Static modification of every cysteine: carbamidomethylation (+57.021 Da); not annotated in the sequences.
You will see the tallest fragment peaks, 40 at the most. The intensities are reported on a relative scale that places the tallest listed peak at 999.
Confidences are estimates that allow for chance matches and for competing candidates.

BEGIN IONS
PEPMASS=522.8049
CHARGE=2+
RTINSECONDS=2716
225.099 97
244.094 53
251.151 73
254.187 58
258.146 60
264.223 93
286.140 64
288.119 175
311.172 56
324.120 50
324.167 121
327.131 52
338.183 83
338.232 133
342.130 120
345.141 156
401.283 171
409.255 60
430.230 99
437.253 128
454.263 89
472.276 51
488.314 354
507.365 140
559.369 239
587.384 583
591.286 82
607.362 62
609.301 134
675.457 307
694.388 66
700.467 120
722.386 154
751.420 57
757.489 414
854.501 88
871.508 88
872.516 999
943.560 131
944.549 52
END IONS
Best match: TADGIVSHLK[+4.0251], firm
PTMs: a SILAC label on K10 | Chemical formula: C45H73[2H]4N13O15 | Monoisotopic mass: 1043.5913 Da | Taxon: Homo sapiens | Order not fixed by the main ion series: L9-K10
Peak identities:
- 872.52: y8
- 587.38: y5
- 757.49: y7
- 488.31: y4
- 288.12: b3
- 401.28: y3
- 345.14: b4
- 943.56: y9
- 437.25: internal IVSH
- 324.17: internal VSH
- 700.47: y6
- 225.10: internal SH
- 264.22: y2
- 854.50: y8-H2O
- 338.18: internal SHL
- 251.15: internal HL
- 286.14: internal DGI
- 244.09: internal ADG
- 327.13: b4-H2O
- 472.28: y9^2+

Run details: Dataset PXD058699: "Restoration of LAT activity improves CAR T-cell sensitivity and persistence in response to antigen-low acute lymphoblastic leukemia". The biological material was derived from Homo sapiens. The protein sample was treated with trypsin for digestion. The spectra come from Q Exactive HF-X, and fragmentation was by HCD.